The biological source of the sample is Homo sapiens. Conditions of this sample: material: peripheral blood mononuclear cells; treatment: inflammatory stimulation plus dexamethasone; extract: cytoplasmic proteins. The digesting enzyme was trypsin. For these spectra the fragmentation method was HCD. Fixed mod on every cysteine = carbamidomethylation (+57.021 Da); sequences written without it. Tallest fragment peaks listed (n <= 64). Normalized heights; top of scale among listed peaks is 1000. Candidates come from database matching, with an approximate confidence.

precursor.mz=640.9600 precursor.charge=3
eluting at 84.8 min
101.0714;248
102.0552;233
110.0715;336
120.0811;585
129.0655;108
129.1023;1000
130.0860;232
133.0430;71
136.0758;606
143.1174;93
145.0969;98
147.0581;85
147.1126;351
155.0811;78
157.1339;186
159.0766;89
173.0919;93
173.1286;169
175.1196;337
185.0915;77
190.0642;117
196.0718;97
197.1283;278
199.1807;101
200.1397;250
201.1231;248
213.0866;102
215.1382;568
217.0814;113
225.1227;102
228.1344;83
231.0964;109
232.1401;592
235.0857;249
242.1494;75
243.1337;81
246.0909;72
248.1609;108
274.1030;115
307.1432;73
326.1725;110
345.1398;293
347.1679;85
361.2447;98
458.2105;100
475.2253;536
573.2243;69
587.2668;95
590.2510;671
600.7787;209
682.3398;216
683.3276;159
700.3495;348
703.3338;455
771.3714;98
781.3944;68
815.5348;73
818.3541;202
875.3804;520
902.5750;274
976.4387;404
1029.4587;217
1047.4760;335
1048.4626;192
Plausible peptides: {"(+43.01)-EITENLMATGDLDQDGR": "99%"}
Modified residues: carbamylation on the N-terminus
Molecular formula: C76H125N23O33S
Mass error: +2.6 ppm
Intensity explained: 37%
Peak labels:
101.0714;248 = imm. Q
102.0552;233 = imm. E
110.0715;336 = none
120.0811;585 = none
129.0655;108 = none
129.1023;1000 = none
130.0860;232 = none
133.0430;71 = none
136.0758;606 = none
143.1174;93 = none
145.0969;98 = none
147.0581;85 = none
147.1126;351 = none
155.0811;78 = none
157.1339;186 = none
159.0766;89 = none
173.0919;93 = none
173.1286;169 = none
175.1196;337 = y1
185.0915;77 = none
190.0642;117 = none
196.0718;97 = none
197.1283;278 = none
199.1807;101 = none
200.1397;250 = none
201.1231;248 = none
213.0866;102 = none
215.1382;568 = none
217.0814;113 = none
225.1227;102 = none
228.1344;83 = none
231.0964;109 = none
232.1401;592 = y2
235.0857;249 = none
242.1494;75 = none
243.1337;81 = none
246.0909;72 = none
248.1609;108 = none
274.1030;115 = internal TGD
307.1432;73 = none
326.1725;110 = none
345.1398;293 = internal TEN
347.1679;85 = y3
361.2447;98 = none
458.2105;100 = none
475.2253;536 = y4
573.2243;69 = y5-NH3
587.2668;95 = none
590.2510;671 = y5
600.7787;209 = none
682.3398;216 = none
683.3276;159 = none
700.3495;348 = none
703.3338;455 = y6
771.3714;98 = none
781.3944;68 = none
815.5348;73 = none
818.3541;202 = y7
875.3804;520 = y8
902.5750;274 = none
976.4387;404 = y9
1029.4587;217 = b9-NH3
1047.4760;335 = y10
1048.4626;192 = none